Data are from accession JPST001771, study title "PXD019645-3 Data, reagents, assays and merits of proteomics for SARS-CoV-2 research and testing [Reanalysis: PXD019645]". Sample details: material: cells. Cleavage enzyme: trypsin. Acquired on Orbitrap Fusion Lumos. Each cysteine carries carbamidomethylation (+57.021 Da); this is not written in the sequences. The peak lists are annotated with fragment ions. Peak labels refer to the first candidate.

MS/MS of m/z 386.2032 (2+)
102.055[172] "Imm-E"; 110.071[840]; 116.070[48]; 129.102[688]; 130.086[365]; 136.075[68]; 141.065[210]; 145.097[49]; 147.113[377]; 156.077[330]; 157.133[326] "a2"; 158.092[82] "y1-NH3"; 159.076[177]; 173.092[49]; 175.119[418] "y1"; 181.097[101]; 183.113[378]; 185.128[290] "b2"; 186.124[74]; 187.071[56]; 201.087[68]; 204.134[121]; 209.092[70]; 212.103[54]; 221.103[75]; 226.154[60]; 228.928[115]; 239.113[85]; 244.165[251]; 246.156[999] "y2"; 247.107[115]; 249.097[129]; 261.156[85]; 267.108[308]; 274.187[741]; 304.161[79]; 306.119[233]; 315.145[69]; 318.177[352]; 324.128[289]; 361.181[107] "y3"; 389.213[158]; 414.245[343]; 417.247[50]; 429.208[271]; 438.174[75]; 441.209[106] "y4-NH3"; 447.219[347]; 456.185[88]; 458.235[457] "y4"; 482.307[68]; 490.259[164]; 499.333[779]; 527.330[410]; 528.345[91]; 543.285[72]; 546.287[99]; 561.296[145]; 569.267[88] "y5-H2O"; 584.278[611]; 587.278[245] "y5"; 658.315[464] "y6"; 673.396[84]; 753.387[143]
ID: IAEPDAR
Posterior probability: 99%
PTMs: none
Calculated monoisotopic mass: 770.3923 Da
Precursor error: -0.5 ppm
Intensity explained: 25%
Bonds covered: 6 of 6
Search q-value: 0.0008
Order not shown by the fragments: none